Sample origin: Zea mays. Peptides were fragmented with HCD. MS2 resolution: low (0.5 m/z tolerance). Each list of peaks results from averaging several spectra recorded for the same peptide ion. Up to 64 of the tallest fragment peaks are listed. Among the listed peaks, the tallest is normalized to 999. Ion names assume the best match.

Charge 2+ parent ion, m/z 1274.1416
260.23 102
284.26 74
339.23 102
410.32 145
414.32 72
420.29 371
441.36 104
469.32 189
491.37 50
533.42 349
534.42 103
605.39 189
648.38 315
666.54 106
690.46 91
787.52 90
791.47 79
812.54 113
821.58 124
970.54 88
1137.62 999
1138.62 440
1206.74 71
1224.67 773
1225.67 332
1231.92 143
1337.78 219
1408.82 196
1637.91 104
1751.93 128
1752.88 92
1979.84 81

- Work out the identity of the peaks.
  * 260.23 = y_2
* 284.26 = b_3
* 420.29 = y_3
* 441.36 = a_5
* 469.32 = b_5
* 533.42 = y_4
* 534.42 = y_4 M+1
* 648.38 = y_5
* 666.54 = b_7-NH3
* 1137.62 = y_10
* 1138.62 = y_10 M+1
* 1206.74 = y_11-H2O
* 1224.67 = y_11
* 1225.67 = y_11 M+1
* 1337.78 = y_12
* 1408.82 = y_13
* 1637.91 = y_15
* 1751.93 = y_16
* 1752.88 = y_16 M+1
* 1979.84 = y_18

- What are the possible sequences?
  GLLNAVDLNNDALSPASAYDIC(cam)IK
Estimated probability: 0.99

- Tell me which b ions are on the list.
  b3 and b5.

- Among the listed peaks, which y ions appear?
  y2, y3, y4, y5, y10, y11, y12, y13, y15, y16 and y18.

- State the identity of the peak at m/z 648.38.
  m/z 648.38 = y_5; the last 5 residues (DICIK), charge 1+.

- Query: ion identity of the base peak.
  The ion y_10 accounts for m/z 1137.62: the last 10 residues (PASAYDICIK), charge 1+.